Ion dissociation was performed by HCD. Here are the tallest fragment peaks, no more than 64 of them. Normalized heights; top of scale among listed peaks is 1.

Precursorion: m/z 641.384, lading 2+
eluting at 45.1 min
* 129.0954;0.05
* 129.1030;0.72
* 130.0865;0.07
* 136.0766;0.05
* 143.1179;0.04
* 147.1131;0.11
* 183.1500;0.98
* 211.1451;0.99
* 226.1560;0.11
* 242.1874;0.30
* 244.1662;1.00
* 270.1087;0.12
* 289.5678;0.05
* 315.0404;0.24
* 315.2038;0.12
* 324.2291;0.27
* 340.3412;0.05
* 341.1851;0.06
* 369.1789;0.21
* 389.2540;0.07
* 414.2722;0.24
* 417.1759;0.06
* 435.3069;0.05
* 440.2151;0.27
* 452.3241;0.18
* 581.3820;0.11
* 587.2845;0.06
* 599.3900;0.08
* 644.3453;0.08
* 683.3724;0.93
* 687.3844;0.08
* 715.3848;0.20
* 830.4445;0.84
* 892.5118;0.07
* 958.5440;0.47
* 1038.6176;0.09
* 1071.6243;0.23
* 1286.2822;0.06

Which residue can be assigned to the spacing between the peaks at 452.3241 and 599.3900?
Peak-to-peak difference 147.0659; matches phenylalanine (F), residue mass 147.0684.

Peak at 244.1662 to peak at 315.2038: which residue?
Observed difference: 71.0376. Matching residue: alanine (A). Residue mass: 71.0371.

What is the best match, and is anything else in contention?
PIIKFPGDVAPK (confidence 0.99)

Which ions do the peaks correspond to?
y1-18 (129.1030) | y1-17 (130.0865) | y1 (147.1131) | a2 (183.1500) | b2 (211.1451) | y2-18 (226.1560) | internal IK (242.1874) | y2 (244.1662) | internal PGD (270.1087) | y3 (315.2038) | b3 (324.2291) | internal PGDV (369.1789) | internal IKF (389.2540) | y4 (414.2722) | internal FPGD (417.1759) | internal PGDVA (440.2151) | b4 (452.3241) | b5-18 (581.3820) | b5 (599.3900) | y7 (683.3724) | y8 (830.4445) | y9 (958.5440) | y10 (1071.6243)

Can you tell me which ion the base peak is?
The ion y2 gives the peak at m/z 244.1662; it corresponds to the last 2 residues (PK), charge 1+.